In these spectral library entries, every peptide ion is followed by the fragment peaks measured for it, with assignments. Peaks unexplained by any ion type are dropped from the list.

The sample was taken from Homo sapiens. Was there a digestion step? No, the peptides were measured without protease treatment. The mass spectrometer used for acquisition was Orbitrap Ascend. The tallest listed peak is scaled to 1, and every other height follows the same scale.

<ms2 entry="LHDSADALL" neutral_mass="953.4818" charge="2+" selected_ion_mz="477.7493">
<msms>
  <peak mz="110.071" intensity="0.03" assignment="H immonium"/>
  <peak mz="132.102" intensity="0.12" assignment="y1"/>
  <peak mz="245.186" intensity="0.06" assignment="y2"/>
  <peak mz="251.151" intensity="0.07" assignment="b2"/>
  <peak mz="253.093" intensity="0.03" assignment="int HD"/>
  <peak mz="348.167" intensity="0.01" assignment="b3-H2O"/>
  <peak mz="355.659" intensity="0.03" assignment="b7++"/>
  <peak mz="366.177" intensity="0.05" assignment="b3"/>
  <peak mz="411.160" intensity="0.01" assignment="int HDSA"/>
  <peak mz="453.211" intensity="0.02" assignment="b4"/>
  <peak mz="506.238" intensity="0.02" assignment="b5-H2O"/>
  <peak mz="524.246" intensity="0.04" assignment="b5"/>
  <peak mz="621.262" intensity="0.05" assignment="b6-H2O"/>
  <peak mz="639.274" intensity="0.21" assignment="b6"/>
  <peak mz="682.318" intensity="0.15" assignment="a7"/>
  <peak mz="692.302" intensity="0.16" assignment="b7-H2O"/>
  <peak mz="710.311" intensity="1.00" assignment="b7"/>
  <peak mz="795.401" intensity="0.06" assignment="a8"/>
  <peak mz="805.385" intensity="0.03" assignment="b8-H2O"/>
  <peak mz="823.396" intensity="0.32" assignment="b8"/>
</msms>
</ms2>
Assignment confidence: very high, 99%

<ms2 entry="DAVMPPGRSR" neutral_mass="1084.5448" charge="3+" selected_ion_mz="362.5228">
<msms>
  <peak mz="159.077" intensity="0.18" assignment="a2"/>
  <peak mz="175.119" intensity="0.10" assignment="y1"/>
  <peak mz="187.072" intensity="0.06" assignment="b2"/>
  <peak mz="262.152" intensity="0.02" assignment="y2"/>
  <peak mz="286.140" intensity="0.02" assignment="b3"/>
  <peak mz="326.681" intensity="0.05" assignment="y6-NH3++"/>
  <peak mz="554.315" intensity="0.03" assignment="y5-H2O"/>
  <peak mz="555.302" intensity="0.10" assignment="y5-NH3"/>
  <peak mz="572.328" intensity="0.42" assignment="y5"/>
  <peak mz="652.354" intensity="0.04" assignment="y6-NH3"/>
  <peak mz="669.381" intensity="1.00" assignment="y6"/>
  <peak mz="800.419" intensity="0.32" assignment="y7"/>
  <peak mz="899.492" intensity="0.13" assignment="y8"/>
</msms>
</ms2>
Assignment confidence: very high, 99%